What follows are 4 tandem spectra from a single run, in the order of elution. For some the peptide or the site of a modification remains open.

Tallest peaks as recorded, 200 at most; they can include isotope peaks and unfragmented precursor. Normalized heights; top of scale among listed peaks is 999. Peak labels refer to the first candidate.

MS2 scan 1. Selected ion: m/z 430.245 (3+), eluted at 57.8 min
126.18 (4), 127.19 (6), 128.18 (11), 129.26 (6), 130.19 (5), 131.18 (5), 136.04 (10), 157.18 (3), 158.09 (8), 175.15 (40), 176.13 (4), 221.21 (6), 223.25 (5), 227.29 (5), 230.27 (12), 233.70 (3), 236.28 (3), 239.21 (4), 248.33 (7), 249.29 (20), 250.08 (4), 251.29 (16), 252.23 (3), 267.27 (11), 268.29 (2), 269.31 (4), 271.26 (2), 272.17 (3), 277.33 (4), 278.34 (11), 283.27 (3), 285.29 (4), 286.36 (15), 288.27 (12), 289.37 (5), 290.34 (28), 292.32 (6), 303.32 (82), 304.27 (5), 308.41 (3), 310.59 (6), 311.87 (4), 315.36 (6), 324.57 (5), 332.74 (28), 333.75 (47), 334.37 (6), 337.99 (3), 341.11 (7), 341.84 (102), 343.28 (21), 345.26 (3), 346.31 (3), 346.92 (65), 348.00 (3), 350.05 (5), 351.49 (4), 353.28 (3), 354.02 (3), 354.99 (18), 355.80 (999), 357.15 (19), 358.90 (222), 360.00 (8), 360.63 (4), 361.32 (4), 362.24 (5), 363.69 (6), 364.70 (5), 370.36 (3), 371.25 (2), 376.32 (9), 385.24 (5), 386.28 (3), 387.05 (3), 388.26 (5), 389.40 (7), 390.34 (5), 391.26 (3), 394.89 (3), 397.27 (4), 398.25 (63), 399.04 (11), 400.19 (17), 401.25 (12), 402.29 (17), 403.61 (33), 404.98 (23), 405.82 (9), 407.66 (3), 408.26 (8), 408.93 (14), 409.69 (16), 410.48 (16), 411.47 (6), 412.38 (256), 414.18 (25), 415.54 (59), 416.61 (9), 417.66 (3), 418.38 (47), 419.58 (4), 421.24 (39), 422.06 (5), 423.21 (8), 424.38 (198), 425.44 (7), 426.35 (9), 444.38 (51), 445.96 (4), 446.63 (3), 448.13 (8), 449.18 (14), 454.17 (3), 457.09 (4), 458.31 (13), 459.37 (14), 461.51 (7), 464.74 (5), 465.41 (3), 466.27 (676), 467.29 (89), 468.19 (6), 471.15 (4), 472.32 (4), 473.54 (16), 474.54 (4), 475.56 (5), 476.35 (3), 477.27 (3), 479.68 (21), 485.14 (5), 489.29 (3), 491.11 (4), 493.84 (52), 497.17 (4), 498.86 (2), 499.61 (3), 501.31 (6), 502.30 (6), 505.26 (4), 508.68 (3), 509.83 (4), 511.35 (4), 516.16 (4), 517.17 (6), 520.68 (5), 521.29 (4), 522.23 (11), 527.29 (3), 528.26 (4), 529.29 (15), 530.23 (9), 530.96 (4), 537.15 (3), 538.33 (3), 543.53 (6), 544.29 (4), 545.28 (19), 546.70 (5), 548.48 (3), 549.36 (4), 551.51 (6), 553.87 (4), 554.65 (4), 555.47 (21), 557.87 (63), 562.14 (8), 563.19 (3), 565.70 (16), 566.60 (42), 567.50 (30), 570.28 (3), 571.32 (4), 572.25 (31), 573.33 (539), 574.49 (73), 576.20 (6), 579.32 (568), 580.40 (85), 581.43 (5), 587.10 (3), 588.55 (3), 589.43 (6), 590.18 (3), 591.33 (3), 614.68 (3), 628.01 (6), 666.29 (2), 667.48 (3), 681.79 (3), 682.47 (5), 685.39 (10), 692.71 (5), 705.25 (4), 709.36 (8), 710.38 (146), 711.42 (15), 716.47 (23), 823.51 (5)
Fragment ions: 175.15 [y1 +R], 303.32 [y2 +Q], 466.27 [y3 +Y], 579.32 [y4 +L], 290.34 [y4++], 716.47 [y5 +H], 358.90 [y5++], 343.28 [b1 +[+229.1629]-L], 444.38 [b2 +T], 573.33 [b3 +E], 710.38 [b4 +H], 355.80 [b4++], 412.38 [b5++ +L], 493.84 [b6++ +Y], 557.87 [b7++ +Q], 424.38 [precursor-H2O+++], 467.29 [y3 isotope], 574.49 [b3 isotope], 580.40 [y4 isotope], 711.42 [b4 isotope]
Peptide: [+229.1629]-LTEHLYQR
Confidence: high, 99%
Cleavages seen: 7 of 7
Residues the ladder does not order: none

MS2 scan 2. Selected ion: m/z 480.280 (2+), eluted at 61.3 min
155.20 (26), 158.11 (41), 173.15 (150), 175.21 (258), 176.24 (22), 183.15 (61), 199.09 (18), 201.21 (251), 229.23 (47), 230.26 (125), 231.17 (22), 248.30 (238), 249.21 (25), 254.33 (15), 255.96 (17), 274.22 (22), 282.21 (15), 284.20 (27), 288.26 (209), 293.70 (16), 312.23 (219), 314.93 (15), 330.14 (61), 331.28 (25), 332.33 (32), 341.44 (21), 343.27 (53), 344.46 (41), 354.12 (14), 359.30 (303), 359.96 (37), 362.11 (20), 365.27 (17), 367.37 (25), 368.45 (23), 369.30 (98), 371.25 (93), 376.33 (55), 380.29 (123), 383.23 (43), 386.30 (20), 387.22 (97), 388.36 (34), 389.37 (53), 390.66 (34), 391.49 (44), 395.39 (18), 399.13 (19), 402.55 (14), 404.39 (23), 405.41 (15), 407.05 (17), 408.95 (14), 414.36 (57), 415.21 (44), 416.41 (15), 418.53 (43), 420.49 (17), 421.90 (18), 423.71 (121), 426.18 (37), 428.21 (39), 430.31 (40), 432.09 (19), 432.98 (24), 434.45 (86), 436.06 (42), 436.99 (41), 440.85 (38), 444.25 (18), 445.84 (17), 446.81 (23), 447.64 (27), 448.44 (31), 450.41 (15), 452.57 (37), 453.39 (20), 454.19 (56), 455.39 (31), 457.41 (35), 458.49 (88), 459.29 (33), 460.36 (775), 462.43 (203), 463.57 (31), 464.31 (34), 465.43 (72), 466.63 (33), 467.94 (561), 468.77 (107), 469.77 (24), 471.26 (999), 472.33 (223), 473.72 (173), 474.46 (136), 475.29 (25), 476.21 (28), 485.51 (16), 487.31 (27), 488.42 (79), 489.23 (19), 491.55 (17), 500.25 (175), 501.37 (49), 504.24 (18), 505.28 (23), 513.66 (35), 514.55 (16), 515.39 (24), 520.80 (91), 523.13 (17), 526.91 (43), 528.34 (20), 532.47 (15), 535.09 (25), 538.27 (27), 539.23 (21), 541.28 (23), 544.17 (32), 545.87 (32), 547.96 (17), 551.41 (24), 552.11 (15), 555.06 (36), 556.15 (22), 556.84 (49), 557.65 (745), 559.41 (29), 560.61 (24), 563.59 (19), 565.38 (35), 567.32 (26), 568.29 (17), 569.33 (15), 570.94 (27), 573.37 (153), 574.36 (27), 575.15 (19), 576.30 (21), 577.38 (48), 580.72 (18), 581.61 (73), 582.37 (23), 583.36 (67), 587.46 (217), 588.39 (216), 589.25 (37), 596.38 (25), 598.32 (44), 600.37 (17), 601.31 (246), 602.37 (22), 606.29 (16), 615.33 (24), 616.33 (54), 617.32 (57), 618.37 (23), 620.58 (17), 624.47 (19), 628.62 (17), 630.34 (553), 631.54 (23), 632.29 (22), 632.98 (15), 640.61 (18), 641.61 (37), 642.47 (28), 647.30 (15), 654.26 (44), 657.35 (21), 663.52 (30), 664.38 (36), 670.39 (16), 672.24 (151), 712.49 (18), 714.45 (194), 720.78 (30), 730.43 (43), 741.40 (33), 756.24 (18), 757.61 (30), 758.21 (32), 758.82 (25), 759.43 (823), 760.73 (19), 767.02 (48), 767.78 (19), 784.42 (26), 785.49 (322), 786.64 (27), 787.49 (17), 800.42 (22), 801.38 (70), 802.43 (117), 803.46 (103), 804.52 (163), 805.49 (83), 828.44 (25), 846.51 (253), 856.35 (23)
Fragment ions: 175.21 [y1 +R], 288.26 [y2 +I], 359.30 [y3 +A], 460.36 [y4 +T], 573.37 [y5 +L], 630.34 [y6 +G], 759.43 [y7 +E], 380.29 [y7++], 846.51 [y8 +S], 201.21 [b2 +LS], 387.22 [b4 +EG], 500.25 [b5 +L], 601.31 [b6 +T], 785.49 [b8 +AI], 183.15 [b2-H2O], 312.23 [b3-H2O], 369.30 [b4-H2O], 583.36 [b6-H2O], 173.15 [a2], 471.26 [precursor-H2O++], 388.36 [b4 isotope], 501.37 [b5 isotope], 574.36 [y5 isotope], 602.37 [b6 isotope], 631.54 [y6 isotope], 786.64 [b8 isotope]
Peptide: LSEGLTAIR
Confidence: high, 99%
Cleavages seen: 8 of 8
Residues the ladder does not order: none

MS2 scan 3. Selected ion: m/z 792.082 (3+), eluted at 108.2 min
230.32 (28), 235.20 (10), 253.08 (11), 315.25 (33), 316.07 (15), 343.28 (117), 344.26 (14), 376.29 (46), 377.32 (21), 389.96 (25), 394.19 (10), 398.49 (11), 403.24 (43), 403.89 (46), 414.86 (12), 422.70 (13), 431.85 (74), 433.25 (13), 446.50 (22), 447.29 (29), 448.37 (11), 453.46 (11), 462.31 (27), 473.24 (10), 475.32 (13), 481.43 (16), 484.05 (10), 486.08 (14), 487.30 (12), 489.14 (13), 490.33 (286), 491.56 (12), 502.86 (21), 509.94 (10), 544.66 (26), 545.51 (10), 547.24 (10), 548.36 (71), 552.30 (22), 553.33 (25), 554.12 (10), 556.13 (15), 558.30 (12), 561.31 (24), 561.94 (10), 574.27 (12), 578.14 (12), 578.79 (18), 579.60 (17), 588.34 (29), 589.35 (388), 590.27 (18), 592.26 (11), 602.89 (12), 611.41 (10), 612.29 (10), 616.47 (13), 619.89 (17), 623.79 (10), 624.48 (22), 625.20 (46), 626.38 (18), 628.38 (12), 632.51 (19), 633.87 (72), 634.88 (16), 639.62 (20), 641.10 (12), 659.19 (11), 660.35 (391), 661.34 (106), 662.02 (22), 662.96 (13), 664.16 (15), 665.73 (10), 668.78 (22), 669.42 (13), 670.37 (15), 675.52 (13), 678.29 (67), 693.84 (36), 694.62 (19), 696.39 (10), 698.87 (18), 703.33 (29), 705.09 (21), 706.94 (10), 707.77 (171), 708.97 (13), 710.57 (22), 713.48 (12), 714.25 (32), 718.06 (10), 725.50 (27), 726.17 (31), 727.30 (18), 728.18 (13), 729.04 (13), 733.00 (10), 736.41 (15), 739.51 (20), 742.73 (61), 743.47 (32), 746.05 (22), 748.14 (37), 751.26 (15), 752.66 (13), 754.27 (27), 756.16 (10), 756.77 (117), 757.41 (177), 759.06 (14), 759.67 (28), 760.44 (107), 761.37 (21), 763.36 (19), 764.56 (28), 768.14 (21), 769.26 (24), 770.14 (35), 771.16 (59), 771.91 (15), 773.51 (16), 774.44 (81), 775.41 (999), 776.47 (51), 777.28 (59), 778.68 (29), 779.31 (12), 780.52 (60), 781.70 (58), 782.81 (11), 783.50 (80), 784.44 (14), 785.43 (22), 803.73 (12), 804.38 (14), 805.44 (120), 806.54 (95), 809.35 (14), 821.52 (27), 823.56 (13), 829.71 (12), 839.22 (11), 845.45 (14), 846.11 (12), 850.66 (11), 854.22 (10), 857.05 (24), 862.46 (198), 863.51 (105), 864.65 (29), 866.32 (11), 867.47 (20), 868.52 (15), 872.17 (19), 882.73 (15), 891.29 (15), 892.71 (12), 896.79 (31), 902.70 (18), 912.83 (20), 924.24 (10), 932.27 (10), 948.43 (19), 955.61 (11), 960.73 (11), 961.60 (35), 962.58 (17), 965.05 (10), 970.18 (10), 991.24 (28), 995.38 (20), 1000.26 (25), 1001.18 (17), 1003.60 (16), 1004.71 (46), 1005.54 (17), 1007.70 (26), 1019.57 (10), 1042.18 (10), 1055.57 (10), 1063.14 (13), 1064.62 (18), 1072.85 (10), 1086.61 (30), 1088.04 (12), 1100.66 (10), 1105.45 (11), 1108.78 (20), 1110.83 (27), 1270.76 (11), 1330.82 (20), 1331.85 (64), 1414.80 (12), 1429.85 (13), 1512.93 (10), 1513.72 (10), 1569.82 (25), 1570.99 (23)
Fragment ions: 376.29 [y1 +K[+229.1629]], 447.29 [y2 +A], 548.36 [y3 +T], 805.44 [y5 +PC[+57.0215]], 862.46 [y6 +G], 961.60 [y7 +V], 1004.71 [y16++], 553.33 [b3 +[+229.1629]-HAN[+0.9840]], 633.87 [b9++], 707.77 [b10++ +F], 756.77 [b11++ +V], 1569.82 [b12 +G], 785.43 [b12++], 448.37 [y2 isotope], 863.51 [y6 isotope], 962.58 [y7 isotope], 1570.99 [b12 isotope]
Peptide: [+229.1629]-HAN[+0.9840]PELLTC[+57.0215]FVGPC[+57.0215]TAK[+229.1629]
Confidence: very low, 25%
Other candidates: other (medium, 75%)

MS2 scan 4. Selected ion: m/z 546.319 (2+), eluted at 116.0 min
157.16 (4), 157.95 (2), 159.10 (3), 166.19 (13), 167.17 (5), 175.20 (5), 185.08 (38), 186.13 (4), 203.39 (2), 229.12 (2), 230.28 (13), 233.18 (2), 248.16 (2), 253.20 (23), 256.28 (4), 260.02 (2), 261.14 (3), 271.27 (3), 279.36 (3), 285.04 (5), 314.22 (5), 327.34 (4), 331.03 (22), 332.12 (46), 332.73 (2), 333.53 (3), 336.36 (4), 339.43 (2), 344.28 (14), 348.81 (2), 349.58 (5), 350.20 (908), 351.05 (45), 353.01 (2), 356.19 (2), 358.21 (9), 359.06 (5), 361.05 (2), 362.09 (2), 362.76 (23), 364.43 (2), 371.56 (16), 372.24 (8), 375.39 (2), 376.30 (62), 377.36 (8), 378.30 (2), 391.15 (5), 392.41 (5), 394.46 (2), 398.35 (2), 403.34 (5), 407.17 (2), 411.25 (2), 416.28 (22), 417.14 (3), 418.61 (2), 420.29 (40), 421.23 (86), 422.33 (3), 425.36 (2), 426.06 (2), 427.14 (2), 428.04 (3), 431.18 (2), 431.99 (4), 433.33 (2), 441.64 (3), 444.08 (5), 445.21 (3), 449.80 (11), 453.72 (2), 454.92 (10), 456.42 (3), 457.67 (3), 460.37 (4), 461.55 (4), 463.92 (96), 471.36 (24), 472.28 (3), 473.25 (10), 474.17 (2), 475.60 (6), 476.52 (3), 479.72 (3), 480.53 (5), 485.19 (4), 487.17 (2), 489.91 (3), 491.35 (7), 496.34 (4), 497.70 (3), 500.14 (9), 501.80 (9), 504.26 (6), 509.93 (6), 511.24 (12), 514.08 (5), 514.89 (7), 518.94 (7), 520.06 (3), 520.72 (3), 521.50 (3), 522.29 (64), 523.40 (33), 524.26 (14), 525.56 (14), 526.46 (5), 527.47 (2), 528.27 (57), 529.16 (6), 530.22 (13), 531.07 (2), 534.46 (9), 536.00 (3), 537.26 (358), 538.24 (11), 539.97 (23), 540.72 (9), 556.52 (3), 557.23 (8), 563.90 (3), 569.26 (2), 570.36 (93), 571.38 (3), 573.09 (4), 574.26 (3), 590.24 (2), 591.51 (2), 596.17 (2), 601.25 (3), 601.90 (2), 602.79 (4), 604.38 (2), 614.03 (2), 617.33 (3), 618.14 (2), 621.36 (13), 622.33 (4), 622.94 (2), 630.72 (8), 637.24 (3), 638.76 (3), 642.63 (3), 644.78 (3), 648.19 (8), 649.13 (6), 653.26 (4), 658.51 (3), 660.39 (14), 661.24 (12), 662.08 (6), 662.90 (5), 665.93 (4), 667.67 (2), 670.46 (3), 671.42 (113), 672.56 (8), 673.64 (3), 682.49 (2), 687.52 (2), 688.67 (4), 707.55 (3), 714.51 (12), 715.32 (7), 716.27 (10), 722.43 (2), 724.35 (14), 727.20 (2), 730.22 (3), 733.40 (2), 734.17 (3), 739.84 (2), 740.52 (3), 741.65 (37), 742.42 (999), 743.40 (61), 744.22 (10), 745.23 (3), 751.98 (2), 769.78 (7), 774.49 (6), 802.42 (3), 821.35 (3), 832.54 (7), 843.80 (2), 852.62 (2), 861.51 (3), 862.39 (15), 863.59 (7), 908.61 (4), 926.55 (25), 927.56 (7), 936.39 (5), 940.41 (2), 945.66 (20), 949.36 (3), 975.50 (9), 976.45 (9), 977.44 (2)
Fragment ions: 253.20 [y2 +SF], 350.20 [y3 +P], 421.23 [y4 +A], 522.29 [y5 +T], 471.36 [b2 +[+229.1629]-QI], 570.36 [b3 +V], 671.42 [b4 +T], 742.42 [b5 +A], 926.55 [b7 +PS], 332.12 [y3-H2O], 537.26 [precursor-H2O++], 351.05 [y3 isotope], 422.33 [y4 isotope], 472.28 [b2 isotope], 571.38 [b3 isotope], 672.56 [b4 isotope], 743.40 [b5 isotope], 927.56 [b7 isotope]
Peptide: [+229.1629]-QIVTAPSF
Confidence: high, 99%
Cleavages seen: 6 of 7
Residues the ladder does not order: Q1-I2

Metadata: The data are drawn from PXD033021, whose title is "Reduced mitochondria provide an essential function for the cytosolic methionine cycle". The biological material was derived from Paratrimastix pyriformis. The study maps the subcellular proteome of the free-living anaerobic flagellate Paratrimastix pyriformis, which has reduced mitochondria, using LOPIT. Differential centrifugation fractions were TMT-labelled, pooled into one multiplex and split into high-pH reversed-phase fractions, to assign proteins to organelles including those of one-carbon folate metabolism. Recorded for this sample: material: cells; tmt channels: differential centrifugation subcellular fractions (LOPIT). Enzymatic digestion was performed using trypsin. Instrument = Orbitrap Fusion; fragmentation = CID. The fragment scans are low resolution (about ±0.5 m/z).